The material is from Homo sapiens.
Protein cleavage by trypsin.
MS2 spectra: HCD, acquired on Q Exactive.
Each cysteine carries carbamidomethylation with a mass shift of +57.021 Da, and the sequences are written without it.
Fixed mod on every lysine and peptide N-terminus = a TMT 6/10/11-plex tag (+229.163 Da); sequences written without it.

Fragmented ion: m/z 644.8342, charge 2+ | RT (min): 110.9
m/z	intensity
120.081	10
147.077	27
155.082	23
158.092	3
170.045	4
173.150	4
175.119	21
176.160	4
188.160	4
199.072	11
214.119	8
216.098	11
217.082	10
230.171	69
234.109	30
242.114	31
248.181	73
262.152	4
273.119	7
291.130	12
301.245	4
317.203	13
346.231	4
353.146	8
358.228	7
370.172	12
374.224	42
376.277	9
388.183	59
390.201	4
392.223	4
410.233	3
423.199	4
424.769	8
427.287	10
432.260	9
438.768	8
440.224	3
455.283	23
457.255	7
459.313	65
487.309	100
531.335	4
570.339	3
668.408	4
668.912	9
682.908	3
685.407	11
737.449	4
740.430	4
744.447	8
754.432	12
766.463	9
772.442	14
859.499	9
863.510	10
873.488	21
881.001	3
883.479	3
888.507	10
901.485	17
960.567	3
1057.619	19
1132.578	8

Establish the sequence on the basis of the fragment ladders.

With a charge of 2+, the precursor at m/z 644.8342 amounts to 1287.654 Da as a neutral molecule.

y series, read from the C-terminus, beginning at water plus a proton (19.018):
y1 147.077: +128.059 = Q
y2 234.109: +87.032 = S
y3 291.130: +57.021 = G
y4 388.183: +97.053 = P
Delta mass, final y ion to intact peptide (MH+): 900.48 = an unresolved gap

Take a proton (1.007) as the start and read the b series from the N-terminus:
b1 317.203: +316.196 = S with the terminal +229.16
b2 374.224: +57.021 = G
b3 487.309: +113.085 = L/I
b5 685.407: +198.098 = maybe P + T; order not shown
b6 772.442: +87.035 = S
b7 901.485: +129.043 = E

Together the steps give SGL(198.098 Da)SEPGSQ, with each open stretch written as its mass. Each L may be isoleucine.

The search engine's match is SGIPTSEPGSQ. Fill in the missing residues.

The gap of 198.098 is PT, calculated 198.100.
Peptide mass: 1287.651 Da (calculated).

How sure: firm
Explained peaks: 487.309: b(3) | 230.171: cleaved tag | 459.313: a(3) | 388.183: y(4) | 374.224: b(2) | 242.114: internal PGS | 234.109: y(2) | 147.077: y(1) | 155.082: internal PG | 873.488: a(7) | 901.485: b(7) | 772.442: b(6) | 317.203: b(1) | 291.130: y(3) | 370.172: y(4)-H2O | 754.432: b(6)-H2O | 216.098: y(2)-H2O | 685.407: b(5) | 217.082: y(2)-NH3 | 744.447: a(6) | 273.119: y(3)-H2O | 346.231: a(2) | 883.479: b(7)-H2O